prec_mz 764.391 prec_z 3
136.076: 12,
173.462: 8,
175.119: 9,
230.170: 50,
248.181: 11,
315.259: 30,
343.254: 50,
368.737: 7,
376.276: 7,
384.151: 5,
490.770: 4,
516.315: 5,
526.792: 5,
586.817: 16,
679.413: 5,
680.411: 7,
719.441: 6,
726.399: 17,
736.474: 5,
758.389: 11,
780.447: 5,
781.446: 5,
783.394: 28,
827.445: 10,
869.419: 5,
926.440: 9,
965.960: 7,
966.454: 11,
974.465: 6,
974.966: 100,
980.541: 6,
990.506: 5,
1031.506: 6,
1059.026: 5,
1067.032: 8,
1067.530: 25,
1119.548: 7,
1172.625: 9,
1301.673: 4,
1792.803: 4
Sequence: (tmt)-LPNGDTYEGSYEFGK(tmt)R, probability 0.90
Formula: C97[13C]8H157N23[15N]2O32
Backbone bonds with an ion: 9 of 15
Neutral mass: 2290.151 Da
Assignments:
136.076: 12 "imm Y",
173.462: 8 "none",
175.119: 9 "y_1",
230.170: 50 "whole tag",
248.181: 11 "none",
315.259: 30 "a_1",
343.254: 50 "b_1",
368.737: 7 "y_4^2",
376.276: 7 "none",
384.151: 5 "PNGD internal",
490.770: 4 "none",
516.315: 5 "none",
526.792: 5 "none",
586.817: 16 "y_8^2",
679.413: 5 "none",
680.411: 7 "none",
719.441: 6 "y_4-NH3",
726.399: 17 "b_5",
736.474: 5 "none",
758.389: 11 "p-H2O^3",
780.447: 5 "none",
781.446: 5 "none",
783.394: 28 "y_11^2",
827.445: 10 "b_6",
869.419: 5 "y_13^2",
926.440: 9 "y_14^2",
965.960: 7 "y_15-H2O^2",
966.454: 11 "y_15-NH3^2",
974.465: 6 "none",
974.966: 100 "y_15^2",
980.541: 6 "none",
990.506: 5 "b_7",
1031.506: 6 "none",
1059.026: 5 "b_15^2",
1067.032: 8 "none",
1067.530: 25 "none",
1119.548: 7 "b_8",
1172.625: 9 "y_8",
1301.673: 4 "y_9",
1792.803: 4 "none"

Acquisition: Sample origin: Homo sapiens. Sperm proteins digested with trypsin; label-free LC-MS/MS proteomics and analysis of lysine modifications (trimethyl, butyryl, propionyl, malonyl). Recorded for this sample: material: sperm from semen; clinical group: normal. The digesting enzyme was trypsin. Recorded with HCD fragmentation (instrument: Orbitrap Fusion).